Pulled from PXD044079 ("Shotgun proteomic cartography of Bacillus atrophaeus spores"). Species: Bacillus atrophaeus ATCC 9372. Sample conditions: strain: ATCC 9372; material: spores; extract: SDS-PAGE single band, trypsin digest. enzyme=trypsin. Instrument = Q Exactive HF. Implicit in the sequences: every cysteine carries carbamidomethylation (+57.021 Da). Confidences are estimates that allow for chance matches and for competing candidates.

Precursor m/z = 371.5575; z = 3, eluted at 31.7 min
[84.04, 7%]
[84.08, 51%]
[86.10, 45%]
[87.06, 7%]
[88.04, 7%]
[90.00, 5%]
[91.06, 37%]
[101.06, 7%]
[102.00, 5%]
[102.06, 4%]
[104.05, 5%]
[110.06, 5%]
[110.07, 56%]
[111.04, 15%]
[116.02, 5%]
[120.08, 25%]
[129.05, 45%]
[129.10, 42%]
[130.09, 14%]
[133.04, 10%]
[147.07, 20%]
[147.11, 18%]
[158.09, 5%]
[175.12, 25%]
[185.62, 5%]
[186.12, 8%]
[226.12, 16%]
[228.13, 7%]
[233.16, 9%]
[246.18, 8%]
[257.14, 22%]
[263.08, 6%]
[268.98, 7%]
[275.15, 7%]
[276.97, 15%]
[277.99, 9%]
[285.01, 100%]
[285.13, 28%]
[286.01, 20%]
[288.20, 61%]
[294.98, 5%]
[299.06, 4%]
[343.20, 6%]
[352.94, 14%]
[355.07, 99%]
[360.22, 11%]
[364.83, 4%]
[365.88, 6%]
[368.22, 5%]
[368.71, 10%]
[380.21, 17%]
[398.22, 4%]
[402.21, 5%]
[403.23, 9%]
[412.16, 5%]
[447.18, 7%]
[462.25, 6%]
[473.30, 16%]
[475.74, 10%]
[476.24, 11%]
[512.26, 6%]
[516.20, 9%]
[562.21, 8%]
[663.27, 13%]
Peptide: HFINKLNVK
Certainty: confident, 99%
Modifications: none
Formula: C52H85N15O12
Theoretical neutral mass: 1111.6502 Da
Precursor mass error: +0.4 ppm
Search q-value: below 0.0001
Source protein: Cell shape-determining protein MreB (mreB, A0ABN3ZDS0)
Location: 82-90
Fragment matches: imm. K-NH3 (84.08), imm. L/I (86.10), imm. N (87.06), imm. H (110.07), imm. F (120.08), y1-H2O (129.10), y1-NH3 (130.09), y1 (147.11), y2 (246.18), a2 (257.14), b2 (285.13), y3-NH3 (343.20), y3 (360.22), precursor-NH3+++ (365.88), b6-H2O++ (368.22), b6-NH3++ (368.71), b3-H2O (380.21), b3 (398.22), y4 (473.30), b4 (512.26)